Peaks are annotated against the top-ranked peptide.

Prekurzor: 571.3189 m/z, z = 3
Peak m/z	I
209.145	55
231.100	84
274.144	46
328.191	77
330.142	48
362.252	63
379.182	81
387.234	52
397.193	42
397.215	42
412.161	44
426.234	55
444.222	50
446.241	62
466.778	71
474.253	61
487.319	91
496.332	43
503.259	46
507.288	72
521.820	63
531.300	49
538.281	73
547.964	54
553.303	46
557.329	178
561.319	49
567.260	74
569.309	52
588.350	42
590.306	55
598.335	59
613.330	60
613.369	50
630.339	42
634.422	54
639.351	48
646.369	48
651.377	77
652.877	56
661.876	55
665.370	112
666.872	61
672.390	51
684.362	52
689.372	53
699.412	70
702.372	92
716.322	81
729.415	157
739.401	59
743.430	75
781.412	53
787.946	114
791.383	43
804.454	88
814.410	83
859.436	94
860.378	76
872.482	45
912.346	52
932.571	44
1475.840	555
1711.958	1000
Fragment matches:
| m/z | ion |
|---|---|
| 804.454 | y7 |
| 466.778 | y8++ |
| 531.300 | y9++ |
| 787.946 | y14++ |
| 538.281 | b5 |
| 729.415 | y13-H2O++ |
| 446.241 | b8-NH3++ |
| 1711.958 | parent |
Putative peptide: HVPGFIEKAEELKSK
P(correct): 90%
PTMs: none
Formula: C78H126N20O23
Share of listed intensity explained: 29%
Cleavages seen: 5 of 14
Observed mass: 1710.935 Da
Order not fixed by the main ion series: V2-F5, A9-K15

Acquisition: The biological source of the sample is Arabidopsis thaliana. Recorded for this sample: material: seedlings; time: 10 days; extract: anti-GFP immunoprecipitation. Cleavage enzyme: trypsin. Peptides were fragmented with CID and the spectra were recorded on timsTOF Pro.